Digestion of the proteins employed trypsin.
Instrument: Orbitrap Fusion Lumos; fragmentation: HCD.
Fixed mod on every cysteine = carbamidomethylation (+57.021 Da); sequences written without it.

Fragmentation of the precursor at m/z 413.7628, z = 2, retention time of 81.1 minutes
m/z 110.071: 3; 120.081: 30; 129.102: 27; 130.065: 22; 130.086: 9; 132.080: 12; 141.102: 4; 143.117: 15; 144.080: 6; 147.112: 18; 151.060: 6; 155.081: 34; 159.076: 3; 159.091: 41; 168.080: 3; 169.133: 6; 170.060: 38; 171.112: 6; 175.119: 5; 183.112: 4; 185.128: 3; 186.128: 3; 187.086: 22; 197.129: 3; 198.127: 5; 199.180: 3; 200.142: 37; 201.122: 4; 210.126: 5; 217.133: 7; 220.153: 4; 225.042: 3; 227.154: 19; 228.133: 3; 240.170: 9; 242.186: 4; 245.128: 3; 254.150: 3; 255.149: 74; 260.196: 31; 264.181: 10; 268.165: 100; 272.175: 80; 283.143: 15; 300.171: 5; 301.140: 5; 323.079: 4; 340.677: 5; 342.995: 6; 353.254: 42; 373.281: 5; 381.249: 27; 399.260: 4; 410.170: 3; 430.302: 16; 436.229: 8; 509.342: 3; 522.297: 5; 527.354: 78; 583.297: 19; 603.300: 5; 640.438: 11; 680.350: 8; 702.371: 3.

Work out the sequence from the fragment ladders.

The precursor, m/z 413.7628 with charge state 2+, has neutral mass 825.511 Da.

y series, C-terminal end first, starting from the mass of water plus a proton (19.018):
y1 147.112: +128.094 = K
y2 260.196: +113.084 = L/I
y3 373.281: +113.085 = L/I
y4 430.302: +57.021 = G
y5 527.354: +97.052 = P
y6 640.438: +113.084 = L/I
MH+ minus the last y ion: 186.08 = W

The spectrum is assigned to WLPGLIK, calculated mass 825.511 Da. These steps cannot tell L from I.

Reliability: firm
Assigned peaks:
internal LPG: 268.165
a2: 272.175
y5: 527.354
immonium W: 159.091
y2: 260.196
internal LPGL: 381.249
y1-H2O: 129.102
y1: 147.112
y4: 430.302
y6: 640.438
y5 2+: 264.181
y1-NH3: 130.086
b4-H2O: 436.229
y3: 373.281
b2: 300.171
y2-H2O: 242.186